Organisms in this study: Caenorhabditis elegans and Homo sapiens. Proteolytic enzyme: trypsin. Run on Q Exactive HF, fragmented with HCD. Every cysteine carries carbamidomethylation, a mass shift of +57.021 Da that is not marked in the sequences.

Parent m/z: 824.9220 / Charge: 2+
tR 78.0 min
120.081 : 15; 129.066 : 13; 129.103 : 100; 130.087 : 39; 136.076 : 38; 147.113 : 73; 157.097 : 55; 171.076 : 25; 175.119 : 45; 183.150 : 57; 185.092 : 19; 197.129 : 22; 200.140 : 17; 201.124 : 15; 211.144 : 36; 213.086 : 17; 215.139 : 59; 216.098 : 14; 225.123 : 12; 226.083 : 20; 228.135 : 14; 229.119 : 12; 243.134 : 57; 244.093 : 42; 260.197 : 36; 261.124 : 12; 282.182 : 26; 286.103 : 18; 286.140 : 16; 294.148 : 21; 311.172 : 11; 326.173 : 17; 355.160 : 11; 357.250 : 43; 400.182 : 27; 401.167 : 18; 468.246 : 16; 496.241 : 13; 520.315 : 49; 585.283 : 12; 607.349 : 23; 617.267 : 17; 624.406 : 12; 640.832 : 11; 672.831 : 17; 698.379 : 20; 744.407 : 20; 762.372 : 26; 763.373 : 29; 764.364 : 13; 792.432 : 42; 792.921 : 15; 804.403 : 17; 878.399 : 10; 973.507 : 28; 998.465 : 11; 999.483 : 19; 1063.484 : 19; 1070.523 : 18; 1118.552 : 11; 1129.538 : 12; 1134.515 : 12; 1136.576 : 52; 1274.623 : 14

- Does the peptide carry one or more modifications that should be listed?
  No modifications to list.

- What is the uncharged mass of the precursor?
  That works out to 1647.829 Da: (m/z − 1.00728) × 2.

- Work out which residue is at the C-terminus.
  Lysine, i.e. K.

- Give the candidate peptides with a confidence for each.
  1. GVENIYTQHSPYLK, confident

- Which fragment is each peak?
  * 147.113 = y1
* 260.197 = y2
* 520.315 = y4
* 607.349 = y5
* 744.407 = y6
* 973.507 = y8
* 1136.576 = y9
* 157.097 = b2
* 286.140 = b3
* 400.182 = b4
* 1129.538 = b10
* 130.087 = y1-NH3
* 1118.552 = y9-H2O
* 496.241 = b5-NH3
* 129.103 = a2
* 136.076 = immonium Y

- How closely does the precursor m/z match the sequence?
  Calc. m/z 824.9201, error +2.3 ppm.